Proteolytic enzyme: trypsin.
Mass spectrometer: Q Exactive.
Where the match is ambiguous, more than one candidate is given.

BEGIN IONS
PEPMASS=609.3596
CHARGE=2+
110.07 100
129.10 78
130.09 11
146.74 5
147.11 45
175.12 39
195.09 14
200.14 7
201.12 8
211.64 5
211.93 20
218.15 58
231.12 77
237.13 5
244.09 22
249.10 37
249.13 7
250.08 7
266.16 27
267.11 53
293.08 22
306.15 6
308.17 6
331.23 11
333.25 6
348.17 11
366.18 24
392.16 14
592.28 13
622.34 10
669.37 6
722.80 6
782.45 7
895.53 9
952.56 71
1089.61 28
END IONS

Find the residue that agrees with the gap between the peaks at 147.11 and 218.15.
Taking the difference yields 71.04, in agreement with alanine (A), residue mass 71.04.

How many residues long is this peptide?
A total of 11 residues.

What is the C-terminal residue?
K = lysine.

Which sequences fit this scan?
KHGILNSHLAK [0.99]

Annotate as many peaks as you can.
110.07 imm(H), 129.10 y1-H2O, 130.09 y1-NH3, 147.11 y1, 195.09 internal-HG, 200.14 y2-H2O, 201.12 y2-NH3, 218.15 y2, 266.16 b2, 306.15 b3-NH3, 308.17 internal-HGI, 331.23 y3, 669.37 y6, 782.45 y7, 895.53 y8, 952.56 y9, 1089.61 y10

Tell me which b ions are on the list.
b2.